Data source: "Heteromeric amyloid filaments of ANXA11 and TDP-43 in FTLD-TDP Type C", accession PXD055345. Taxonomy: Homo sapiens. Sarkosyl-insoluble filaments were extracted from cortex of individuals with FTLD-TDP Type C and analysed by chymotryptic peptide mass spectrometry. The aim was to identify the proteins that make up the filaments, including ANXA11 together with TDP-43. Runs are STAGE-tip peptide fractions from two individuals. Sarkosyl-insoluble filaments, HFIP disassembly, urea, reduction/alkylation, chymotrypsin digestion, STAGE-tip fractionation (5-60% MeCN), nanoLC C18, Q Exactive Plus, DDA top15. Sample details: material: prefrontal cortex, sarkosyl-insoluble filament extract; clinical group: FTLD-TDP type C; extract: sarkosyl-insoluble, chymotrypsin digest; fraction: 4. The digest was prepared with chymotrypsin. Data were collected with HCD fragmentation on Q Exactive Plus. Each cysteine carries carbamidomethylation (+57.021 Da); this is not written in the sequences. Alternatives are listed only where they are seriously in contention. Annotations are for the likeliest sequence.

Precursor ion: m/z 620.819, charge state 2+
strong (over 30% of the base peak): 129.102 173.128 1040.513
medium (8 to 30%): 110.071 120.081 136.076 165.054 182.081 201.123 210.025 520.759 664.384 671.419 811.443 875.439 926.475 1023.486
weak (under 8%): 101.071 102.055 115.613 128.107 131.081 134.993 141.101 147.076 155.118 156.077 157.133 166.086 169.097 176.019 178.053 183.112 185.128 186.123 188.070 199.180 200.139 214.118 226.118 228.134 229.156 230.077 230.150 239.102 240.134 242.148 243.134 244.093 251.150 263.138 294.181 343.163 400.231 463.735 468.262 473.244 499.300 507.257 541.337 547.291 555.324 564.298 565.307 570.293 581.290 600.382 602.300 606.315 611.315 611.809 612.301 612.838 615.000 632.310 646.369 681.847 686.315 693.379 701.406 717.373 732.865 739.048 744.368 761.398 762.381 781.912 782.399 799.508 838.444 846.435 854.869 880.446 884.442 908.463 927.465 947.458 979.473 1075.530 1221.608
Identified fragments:
166.086	y1 +F
294.181	y2 +K
565.307	y4 +RD
664.384	y5 +V
811.443	y6 +F
926.475	y7 +D
463.735	y7++
1040.513	y8 +N
520.759	y8++
570.293	y9++ +V
201.123	b2 +TV
947.458	b8
547.291	y4-H2O
646.369	y5-H2O
908.463	y7-H2O
1023.486	y8-NH3
183.112	b2-H2O
173.128	a2
611.809	precursor-H2O++
612.301	precursor-NH3++
186.123	internal-VN-CO
214.118	internal-VN
230.077	internal-ND
400.231	internal-RDK
499.300	internal-VRDK
120.081	Imm-F
Plausible peptides:
* TVNDFVRDKF | near certain, 99%
PTMs: none
Chemical formula: C56H85N15O17
Monoisotopic mass: 1239.6248 Da
Share of listed intensity explained: 47%
Measured neutral mass: 1239.623 Da
Order not shown by the fragments: R7-D8